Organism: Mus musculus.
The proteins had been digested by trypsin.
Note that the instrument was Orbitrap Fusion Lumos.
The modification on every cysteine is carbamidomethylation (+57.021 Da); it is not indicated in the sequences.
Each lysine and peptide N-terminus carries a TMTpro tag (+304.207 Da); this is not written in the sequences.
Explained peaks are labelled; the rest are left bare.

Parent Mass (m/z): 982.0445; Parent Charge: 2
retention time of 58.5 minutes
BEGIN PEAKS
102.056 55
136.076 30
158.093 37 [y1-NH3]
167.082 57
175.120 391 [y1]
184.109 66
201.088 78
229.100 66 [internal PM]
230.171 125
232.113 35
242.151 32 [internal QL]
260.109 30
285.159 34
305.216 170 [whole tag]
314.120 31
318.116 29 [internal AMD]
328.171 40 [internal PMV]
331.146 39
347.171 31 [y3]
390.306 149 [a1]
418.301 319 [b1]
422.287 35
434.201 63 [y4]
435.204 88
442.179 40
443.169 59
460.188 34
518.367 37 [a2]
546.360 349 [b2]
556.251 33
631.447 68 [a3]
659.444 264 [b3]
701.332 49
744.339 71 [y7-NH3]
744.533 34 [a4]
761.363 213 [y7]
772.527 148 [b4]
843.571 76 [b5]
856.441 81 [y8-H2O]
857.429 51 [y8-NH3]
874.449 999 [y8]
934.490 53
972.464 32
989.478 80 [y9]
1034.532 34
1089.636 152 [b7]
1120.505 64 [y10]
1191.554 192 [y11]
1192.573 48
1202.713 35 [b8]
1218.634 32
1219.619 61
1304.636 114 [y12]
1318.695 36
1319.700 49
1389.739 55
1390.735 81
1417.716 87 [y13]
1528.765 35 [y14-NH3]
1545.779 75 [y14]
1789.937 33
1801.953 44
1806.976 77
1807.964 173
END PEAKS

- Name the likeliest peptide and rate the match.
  {"LQLIAMDLPMVSGDR": 0.99}

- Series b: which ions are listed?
  b1, b2, b3, b4, b5, b7 and b8.

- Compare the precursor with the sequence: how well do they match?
  Theory gives m/z 982.0374; the error is then +7.2 ppm.